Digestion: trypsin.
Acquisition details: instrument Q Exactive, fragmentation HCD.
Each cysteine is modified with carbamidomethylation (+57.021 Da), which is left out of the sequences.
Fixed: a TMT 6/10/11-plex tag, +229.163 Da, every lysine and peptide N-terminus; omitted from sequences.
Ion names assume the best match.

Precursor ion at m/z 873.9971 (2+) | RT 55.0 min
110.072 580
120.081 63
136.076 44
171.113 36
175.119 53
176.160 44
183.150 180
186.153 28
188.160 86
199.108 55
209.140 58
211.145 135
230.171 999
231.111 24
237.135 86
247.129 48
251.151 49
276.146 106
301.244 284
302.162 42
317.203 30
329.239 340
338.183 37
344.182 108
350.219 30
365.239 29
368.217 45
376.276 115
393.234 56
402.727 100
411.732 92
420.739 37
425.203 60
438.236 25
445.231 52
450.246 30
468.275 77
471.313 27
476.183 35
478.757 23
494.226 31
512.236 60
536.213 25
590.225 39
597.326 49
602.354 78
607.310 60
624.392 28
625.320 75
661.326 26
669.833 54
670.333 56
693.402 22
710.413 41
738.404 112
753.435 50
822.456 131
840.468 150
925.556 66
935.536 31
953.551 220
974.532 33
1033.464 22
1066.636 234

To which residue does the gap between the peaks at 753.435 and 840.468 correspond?
A residue mass of 87.032, that of serine (S), matches the observed gap of 87.033.

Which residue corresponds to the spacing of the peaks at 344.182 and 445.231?
The match is threonine (T): gap 101.049, residue mass 101.048.

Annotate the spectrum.
247.129 → y2
344.182 → y3
445.231 → y4
329.239 → b1
624.392 → b4
753.435 → b5
840.468 → b6
953.551 → b7
1066.636 → b8
602.354 → b9^2
822.456 → b6-H2O
935.536 → b7-H2O
693.402 → b11-H2O^2
301.244 → a1
925.556 → a7
338.183 → int(HVT)
350.219 → int(IHV)
425.203 → int(PPTE)
512.236 → int(PPTES)
625.320 → int(PPTESI)
110.072 → H immonium
230.171 → tag ion

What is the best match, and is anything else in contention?
VPPTESIIHVTPLD
Match probability: 99%

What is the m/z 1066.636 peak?
m/z 1066.636 is due to b8, that is, the first 8 residues (VPPTESII), charge 1+.

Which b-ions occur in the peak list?
b1, b4, b5, b6, b7, b8 and b9.

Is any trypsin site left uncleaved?
Count: 0.

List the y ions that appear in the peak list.
y2, y3 and y4.